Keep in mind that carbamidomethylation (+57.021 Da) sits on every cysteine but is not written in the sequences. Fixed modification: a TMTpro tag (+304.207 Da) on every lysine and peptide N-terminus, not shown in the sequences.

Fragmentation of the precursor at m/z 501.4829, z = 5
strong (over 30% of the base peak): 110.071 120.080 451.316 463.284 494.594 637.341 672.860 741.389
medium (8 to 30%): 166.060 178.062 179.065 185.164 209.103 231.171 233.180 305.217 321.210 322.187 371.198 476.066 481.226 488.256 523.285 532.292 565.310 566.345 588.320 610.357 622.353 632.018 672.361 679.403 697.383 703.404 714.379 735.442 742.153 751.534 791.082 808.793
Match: GTFSLVIHAVHEEDRGK [high, 98%]
Modifications: only the fixed ones; Elemental formula: C99[13C]14H181N27[15N]4O32; Precursor error: -2.3 ppm; Intensity explained: 57%; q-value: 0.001; Source protein: Myosin light chain kinase, smooth muscle (MYLK, Q15746); Taxon: Homo sapiens; Observed mass: 2502.378 Da; Order taken from the database: G1-T2, V10-G16
Peak labels: [(451.316, "y1"), (637.341, "y8^2+"), (672.860, "y9^2+"), (741.389, "y10^2+"), (494.594, "y10^3+"), (532.292, "y11^3+"), (565.310, "y12^3+"), (632.018, "y14^3+"), (463.284, "b2"), (610.357, "b3"), (697.383, "b4"), (209.103, "internal HA"), (322.187, "internal IHA"), (110.071, "imm H"), (120.080, "imm F")]

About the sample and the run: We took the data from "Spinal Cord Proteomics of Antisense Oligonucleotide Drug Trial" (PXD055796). Species: Homo sapiens. Conditions of this sample: run type: fraction series; material: spinal cord tissue; extract: high-pH reversed-phase peptide fraction; fraction: 06. The digestion used trypsin. Acquired on Orbitrap Astral with HCD.